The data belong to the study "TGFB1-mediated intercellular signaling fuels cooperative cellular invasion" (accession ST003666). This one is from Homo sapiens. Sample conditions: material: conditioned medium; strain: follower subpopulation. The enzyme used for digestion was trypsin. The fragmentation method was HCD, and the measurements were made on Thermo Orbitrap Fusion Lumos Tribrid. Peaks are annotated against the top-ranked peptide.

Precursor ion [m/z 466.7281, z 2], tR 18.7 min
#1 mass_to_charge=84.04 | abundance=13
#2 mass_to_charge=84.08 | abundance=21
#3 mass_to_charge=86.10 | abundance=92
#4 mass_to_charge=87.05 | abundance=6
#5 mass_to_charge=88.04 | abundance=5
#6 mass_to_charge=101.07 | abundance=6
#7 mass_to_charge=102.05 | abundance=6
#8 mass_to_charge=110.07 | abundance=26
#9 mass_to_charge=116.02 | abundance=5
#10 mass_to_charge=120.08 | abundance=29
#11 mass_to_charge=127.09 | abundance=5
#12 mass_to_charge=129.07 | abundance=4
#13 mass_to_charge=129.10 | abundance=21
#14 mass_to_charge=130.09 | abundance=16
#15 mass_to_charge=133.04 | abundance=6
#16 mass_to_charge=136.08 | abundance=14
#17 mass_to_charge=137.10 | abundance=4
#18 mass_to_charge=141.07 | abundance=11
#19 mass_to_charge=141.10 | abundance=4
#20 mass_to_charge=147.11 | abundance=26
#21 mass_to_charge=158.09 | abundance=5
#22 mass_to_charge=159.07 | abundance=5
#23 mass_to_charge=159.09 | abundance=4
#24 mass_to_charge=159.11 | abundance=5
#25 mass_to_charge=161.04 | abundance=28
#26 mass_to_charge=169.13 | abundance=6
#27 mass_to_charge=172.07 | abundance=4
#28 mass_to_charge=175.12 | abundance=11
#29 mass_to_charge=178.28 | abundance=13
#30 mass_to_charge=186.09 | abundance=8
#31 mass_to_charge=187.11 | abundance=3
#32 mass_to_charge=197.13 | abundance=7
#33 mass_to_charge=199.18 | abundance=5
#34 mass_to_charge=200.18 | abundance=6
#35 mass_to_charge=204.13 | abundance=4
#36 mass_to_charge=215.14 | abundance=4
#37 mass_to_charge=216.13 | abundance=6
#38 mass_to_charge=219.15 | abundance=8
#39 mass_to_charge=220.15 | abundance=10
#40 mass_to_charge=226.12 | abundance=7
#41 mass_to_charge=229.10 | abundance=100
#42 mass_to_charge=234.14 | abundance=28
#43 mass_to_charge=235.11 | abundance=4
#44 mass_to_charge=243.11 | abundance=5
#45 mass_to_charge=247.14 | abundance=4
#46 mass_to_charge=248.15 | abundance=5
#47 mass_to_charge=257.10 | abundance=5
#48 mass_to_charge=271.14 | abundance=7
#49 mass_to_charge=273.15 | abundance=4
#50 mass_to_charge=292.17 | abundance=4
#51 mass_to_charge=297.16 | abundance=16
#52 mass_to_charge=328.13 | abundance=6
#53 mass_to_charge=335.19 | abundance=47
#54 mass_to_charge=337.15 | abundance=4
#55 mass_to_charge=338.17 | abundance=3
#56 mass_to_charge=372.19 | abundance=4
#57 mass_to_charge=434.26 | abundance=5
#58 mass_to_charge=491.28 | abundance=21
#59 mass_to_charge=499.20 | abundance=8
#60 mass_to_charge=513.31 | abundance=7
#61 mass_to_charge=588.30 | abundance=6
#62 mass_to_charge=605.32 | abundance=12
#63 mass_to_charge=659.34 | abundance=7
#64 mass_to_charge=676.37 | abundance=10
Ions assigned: {"y_1": 147.11, "y_2": 234.14, "y_3": 335.19, "y_4": 434.26, "y_5": 491.28, "y_6": 605.32, "y_7": 676.37, "b_2": 257.10, "b_3": 328.13, "b_5": 499.20, "y_1-H2O": 129.10, "y_1-NH3": 130.09, "y_2-H2O": 216.13, "y_6-NH3": 588.30, "y_7-NH3": 659.34, "a_1": 116.02, "a_2": 229.10, "internal-AN-CO": 158.09, "internal-NG": 172.07, "internal-AN": 186.09, "internal-ANG": 243.11, "internal-NGV": 271.14, "internal-NGVT": 372.19, "imm K-NH3": 84.08, "imm L/I": 86.10, "imm N": 87.05}
Top hit: C[+39.9949]IANGVTSK (75%)